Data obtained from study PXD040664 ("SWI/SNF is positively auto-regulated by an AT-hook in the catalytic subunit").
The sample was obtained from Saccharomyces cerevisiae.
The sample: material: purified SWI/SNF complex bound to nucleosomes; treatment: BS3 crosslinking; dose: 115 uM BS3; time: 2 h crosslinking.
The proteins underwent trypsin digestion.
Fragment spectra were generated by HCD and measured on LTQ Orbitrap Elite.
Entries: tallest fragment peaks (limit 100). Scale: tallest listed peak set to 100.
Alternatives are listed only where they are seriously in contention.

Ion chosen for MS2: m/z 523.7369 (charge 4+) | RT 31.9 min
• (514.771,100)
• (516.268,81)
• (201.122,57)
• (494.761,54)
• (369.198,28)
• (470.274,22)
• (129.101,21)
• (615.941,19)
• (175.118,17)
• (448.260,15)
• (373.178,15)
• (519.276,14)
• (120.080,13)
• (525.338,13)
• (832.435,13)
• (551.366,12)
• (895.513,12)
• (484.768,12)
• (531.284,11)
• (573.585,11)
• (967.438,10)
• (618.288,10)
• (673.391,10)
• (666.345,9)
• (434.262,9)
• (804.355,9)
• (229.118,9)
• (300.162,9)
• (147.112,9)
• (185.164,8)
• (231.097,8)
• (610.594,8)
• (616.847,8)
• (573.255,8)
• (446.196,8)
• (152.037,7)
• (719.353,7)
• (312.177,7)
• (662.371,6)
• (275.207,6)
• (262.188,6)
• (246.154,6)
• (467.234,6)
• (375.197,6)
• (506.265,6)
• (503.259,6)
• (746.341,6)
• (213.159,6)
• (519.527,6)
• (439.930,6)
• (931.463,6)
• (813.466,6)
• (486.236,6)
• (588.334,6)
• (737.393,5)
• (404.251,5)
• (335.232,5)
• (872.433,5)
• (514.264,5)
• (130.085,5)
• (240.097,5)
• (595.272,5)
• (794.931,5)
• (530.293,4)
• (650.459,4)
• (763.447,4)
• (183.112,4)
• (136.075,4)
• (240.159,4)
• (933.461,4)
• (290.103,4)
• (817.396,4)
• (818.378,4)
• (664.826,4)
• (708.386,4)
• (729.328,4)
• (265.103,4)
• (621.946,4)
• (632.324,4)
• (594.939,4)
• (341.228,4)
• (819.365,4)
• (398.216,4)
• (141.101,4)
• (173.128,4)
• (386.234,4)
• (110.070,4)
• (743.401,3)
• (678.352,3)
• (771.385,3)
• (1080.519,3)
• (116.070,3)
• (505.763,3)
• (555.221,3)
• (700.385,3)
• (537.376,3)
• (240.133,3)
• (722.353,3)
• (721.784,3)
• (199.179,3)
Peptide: DLQQNM(ox)EHIDDAFDEKK
Confidence: 99%
Alternatives: none
Chemical formula: C87H134N24O34S | Mass error: -1.4 ppm | Backbone bonds with an ion: 10 of 16 | Neutral mass: 2090.918 Da | Order not shown by the fragments: D1-L2, N5-H8
Interpreted peaks: 147.112 [y1] | 275.207 [y2] | 404.251 [y3] | 519.276 [y4] | 666.345 [y5] | 737.393 [y6] | 369.198 [y6 2+] | 967.438 [y8] | 1080.519 [y9] | 804.355 [y13 2+] | 621.946 [y15 3+] | 229.118 [b2] | 129.101 [y1-H2O] | 130.085 [y1-NH3] | 386.234 [y3-H2O] | 201.122 [a2] | 110.070 [imm. H] | 120.080 [imm. F]